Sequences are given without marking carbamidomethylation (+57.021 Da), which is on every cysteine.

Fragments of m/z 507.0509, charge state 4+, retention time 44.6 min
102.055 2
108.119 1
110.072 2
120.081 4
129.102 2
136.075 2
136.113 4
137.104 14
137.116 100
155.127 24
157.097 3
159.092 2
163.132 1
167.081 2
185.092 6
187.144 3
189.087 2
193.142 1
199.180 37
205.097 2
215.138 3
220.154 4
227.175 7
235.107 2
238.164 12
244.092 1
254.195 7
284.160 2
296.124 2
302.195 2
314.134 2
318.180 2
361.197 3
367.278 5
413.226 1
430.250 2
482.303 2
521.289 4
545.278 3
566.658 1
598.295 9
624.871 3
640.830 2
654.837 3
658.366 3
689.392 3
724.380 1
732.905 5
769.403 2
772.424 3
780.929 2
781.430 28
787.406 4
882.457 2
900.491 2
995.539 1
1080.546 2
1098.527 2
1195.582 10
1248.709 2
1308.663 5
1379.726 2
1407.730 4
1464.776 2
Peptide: LITK[+8.0142]PSEGTTLR[+10.0083]VEDLVK[+8.0142]
Estimated confidence: almost certain
Chemical formula: C70[13C]18H155N15[15N]8O29
Error: +0.8 ppm
Cleavages seen: 10 of 17
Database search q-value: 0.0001
From protein: Double-strand break repair protein MRE11 (MRE11, P49959)
Location: 417-434
Taxon: Homo sapiens
Explained peaks: 137.116 (y(1)-H2O); 199.180 (a(2)); 781.430 (y(14)++); 155.127 (y(1)); 254.195 (y(2)); 227.175 (b(2)); 367.278 (y(3)); 732.905 (y(13)++); 521.289 (y(14)+++); 772.424 (y(14)-H2O++); 624.871 (y(11)++); 689.392 (y(12)++); 296.124 (PSE-H2O internal); 482.303 (y(4)); 314.134 (PSE internal); 102.055 (imm E); 430.250 (y(7)-NH3++); 566.658 (y(15)+++)

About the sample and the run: Organism of origin: Homo sapiens. Recorded for this sample: strain: HEK293T; material: nuclear extract pull-down; extract: mononucleosome pull-down, in-gel digest; bait: H2AK119ub1 mononucleosome and unmodified H2A mononucleosome mixed. Peptides were generated by digestion with trypsin. Setup: Q Exactive, HCD.